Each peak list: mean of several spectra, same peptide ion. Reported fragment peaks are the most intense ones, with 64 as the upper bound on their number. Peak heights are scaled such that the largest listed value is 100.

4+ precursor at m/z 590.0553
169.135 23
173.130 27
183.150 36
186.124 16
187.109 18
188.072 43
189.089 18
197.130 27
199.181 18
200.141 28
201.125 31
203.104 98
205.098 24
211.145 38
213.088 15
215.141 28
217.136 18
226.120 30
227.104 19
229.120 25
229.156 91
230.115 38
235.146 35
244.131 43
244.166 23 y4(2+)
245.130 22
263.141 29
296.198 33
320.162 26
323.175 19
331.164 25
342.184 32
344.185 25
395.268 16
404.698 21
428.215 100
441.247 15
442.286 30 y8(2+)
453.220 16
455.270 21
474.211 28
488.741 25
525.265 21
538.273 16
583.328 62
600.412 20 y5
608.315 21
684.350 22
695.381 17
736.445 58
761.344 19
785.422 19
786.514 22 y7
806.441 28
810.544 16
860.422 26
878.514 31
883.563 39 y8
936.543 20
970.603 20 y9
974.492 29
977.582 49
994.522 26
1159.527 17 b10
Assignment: GNDMISHLYQPMSPSVLNLIK
Reliability: 90%
Mods: none
Calculated monoisotopic mass: 2356.1919 Da
Protein match: Phosphoenolpyruvate-protein phosphotransferase (ptsI, P08839)
Order not shown by the fragments: G1-Q10, P11-M12, S15-V16, N18-K21

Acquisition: The sample was taken from Escherichia coli. Fragmentation was carried out by HCD.